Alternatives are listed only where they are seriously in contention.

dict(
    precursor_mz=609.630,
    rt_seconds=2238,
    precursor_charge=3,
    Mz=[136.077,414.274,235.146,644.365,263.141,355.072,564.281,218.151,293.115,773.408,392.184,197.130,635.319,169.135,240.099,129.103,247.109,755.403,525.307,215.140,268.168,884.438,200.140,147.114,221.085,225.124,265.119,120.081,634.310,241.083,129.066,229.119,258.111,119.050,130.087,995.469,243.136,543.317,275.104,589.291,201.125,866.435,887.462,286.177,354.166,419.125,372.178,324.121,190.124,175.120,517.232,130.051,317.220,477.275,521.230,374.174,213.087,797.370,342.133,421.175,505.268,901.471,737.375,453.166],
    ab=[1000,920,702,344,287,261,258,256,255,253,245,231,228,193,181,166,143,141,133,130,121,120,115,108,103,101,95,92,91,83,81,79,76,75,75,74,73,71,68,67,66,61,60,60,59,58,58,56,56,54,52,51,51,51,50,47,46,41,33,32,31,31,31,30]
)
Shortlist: {"YVEIEYEQETEPVAK": "99%"}
PTMs: none
Chemical formula: C82H123N17O30
Protein match: Protein MAK16 homolog (MAK16, Q9BXY0)
Location: 282-296
Taxon: Homo sapiens
Measured neutral mass: 1825.868 Da
Labelled peaks: y1-H2O = 129.103; y1-NH3 = 130.087; Imm-Y = 136.077; y1 = 147.114; PV-CO internal = 169.135; PV internal = 197.130; y2-H2O = 200.140; y2-NH3 = 201.125; EI-CO internal = 215.140; y2 = 218.151; EI-H2O internal = 225.124; VE internal = 229.119; a2 = 235.146; EQ-H2O internal = 240.099; EI internal = 243.136; EQ internal = 258.111; b2 = 263.141; EY-CO internal = 265.119; PVA internal = 268.168; EY-H2O internal = 275.104; EY internal = 293.115; y3 = 317.220; EIE-H2O internal = 354.166; EIE internal = 372.178; b3-H2O = 374.174; b3 = 392.184; y4 = 414.274; YEQ internal = 421.175; a4 = 477.275; b4 = 505.268; y5-H2O = 525.307; y5 = 543.317; b5 = 634.310; y6 = 644.365; y7-H2O = 755.403; y7 = 773.408; b6 = 797.370; y8-NH3 = 884.438; y8 = 901.471

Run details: Sample species: Homo sapiens. The method of fragmentation was HCD.